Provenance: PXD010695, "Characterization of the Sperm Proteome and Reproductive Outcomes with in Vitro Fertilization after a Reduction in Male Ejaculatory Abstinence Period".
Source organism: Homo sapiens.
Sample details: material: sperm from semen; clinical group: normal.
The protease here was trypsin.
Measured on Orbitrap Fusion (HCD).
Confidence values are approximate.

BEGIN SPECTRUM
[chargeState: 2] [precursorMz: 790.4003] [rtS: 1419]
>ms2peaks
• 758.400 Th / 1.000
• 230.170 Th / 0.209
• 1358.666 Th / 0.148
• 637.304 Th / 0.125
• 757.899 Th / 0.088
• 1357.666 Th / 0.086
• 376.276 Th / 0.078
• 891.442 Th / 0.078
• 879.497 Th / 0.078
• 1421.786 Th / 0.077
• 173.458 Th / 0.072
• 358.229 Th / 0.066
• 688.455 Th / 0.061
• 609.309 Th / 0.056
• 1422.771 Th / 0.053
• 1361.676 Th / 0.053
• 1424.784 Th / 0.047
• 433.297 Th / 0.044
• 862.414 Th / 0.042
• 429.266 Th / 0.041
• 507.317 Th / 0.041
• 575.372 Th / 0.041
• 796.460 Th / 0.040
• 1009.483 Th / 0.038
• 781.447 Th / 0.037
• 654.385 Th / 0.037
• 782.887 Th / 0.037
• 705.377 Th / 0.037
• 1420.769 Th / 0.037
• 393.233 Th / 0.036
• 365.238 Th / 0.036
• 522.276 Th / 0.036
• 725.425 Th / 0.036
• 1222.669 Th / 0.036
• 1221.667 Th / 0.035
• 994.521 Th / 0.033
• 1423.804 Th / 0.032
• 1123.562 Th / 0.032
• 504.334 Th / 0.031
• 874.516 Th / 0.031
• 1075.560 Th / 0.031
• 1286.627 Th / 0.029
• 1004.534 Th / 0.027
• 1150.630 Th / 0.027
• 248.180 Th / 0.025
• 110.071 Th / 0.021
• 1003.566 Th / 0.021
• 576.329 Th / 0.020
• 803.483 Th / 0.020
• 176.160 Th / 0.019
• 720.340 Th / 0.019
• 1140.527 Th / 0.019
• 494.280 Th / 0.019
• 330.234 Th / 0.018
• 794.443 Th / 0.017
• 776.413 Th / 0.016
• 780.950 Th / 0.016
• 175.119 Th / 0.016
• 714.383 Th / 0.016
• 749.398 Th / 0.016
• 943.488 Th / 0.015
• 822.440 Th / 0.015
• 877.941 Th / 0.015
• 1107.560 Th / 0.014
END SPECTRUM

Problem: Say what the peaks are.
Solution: y1 +K(+229.16) (376.28), y2 +M (507.32), y3 +F (654.39), y4 +A (725.43), y5 +A (796.46), y6 +M(+15.99) (943.49), b1 +(+229.16)-Y (393.23), b2 +E (522.28), b3 +D (637.30), y6-CH4SO (879.50), y7-CH4SO (994.52), y8-CH4SO (1123.56), b4-CH4SO (720.34), b6-CH4SO (862.41), b7-CH4SO (1009.48), b8-CH4SO (1140.53), a1 (365.24), a2 (494.28), a3 (609.31), precursor-CH4SO++ (758.40), intact tag (230.17)

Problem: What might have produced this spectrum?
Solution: (+229.16)-YEDM(+15.99)AAFMK(+229.16)
Reliability: 0.99
Close rivals: none found

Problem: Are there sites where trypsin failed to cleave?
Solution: None present.

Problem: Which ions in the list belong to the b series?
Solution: b1, b2 and b3.

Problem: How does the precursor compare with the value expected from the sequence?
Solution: A theoretical m/z of 790.3987 puts the error at +2.1 ppm.

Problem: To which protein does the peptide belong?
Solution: 14-3-3 protein sigma (SFN, P31947), residues 19 to 27.